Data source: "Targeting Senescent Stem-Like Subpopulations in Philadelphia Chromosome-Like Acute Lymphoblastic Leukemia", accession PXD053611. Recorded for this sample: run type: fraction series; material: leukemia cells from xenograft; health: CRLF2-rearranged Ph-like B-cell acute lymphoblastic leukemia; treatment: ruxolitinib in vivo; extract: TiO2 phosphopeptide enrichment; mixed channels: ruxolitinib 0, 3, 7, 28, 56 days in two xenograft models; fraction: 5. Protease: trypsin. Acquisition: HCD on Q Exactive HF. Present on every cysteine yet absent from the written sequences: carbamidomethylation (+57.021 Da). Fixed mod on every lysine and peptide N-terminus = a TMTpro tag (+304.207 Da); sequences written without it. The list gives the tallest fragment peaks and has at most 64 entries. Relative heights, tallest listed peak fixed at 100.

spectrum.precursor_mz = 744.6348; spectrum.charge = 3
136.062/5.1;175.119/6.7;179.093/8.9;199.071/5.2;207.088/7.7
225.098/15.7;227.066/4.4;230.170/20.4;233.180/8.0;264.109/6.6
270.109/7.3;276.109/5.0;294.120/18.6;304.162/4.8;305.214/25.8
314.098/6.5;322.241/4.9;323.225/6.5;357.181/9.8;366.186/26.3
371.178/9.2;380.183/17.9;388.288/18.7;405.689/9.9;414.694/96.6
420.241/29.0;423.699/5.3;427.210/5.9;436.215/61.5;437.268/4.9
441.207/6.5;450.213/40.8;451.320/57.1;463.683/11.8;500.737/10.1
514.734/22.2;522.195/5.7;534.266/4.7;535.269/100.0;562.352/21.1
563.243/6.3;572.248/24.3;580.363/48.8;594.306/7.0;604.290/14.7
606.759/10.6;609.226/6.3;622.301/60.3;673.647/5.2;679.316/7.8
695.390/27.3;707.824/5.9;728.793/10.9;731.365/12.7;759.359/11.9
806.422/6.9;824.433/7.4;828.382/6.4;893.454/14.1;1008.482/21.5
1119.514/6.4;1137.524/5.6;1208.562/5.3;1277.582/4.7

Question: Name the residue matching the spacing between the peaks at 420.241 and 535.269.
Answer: Observed 115.028, residue mass 115.027, matched to aspartate (D).

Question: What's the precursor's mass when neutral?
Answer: M = (m/z − 1.00728) × 3 = 2230.883 Da.

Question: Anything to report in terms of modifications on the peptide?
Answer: Yes, it carries phosphorylation on S5 and phosphorylation on S9.

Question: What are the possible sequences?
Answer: DDSHS(+79.97)AEDS(+79.97)EDEK
How sure: 0.99

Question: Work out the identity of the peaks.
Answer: 207.088 (internal SH-H2O) | 225.098 (internal SH) | 305.214 (whole tag) | 371.178 (b4-H2O²⁺) | 380.183 (b4²⁺) | 414.694 (b5-H3PO4²⁺) | 420.241 (b1) | 450.213 (b6-H3PO4²⁺) | 451.320 (y1) | 463.683 (b5²⁺) | 514.734 (b7-H3PO4²⁺) | 535.269 (b2) | 562.352 (y2-H2O) | 572.248 (b8-H3PO4²⁺) | 580.363 (y2) | 594.306 (a3) | 604.290 (b3-H2O) | 622.301 (b3) | 695.390 (y3) | 731.365 (a4) | 759.359 (b4) | 806.422 (y4-H2O) | 824.433 (y4) | 828.382 (b5-H3PO4) | 893.454 (y5-H3PO4) | 1008.482 (y6-H3PO4) | 1137.524 (y7-H3PO4) | 1208.562 (y8-H3PO4)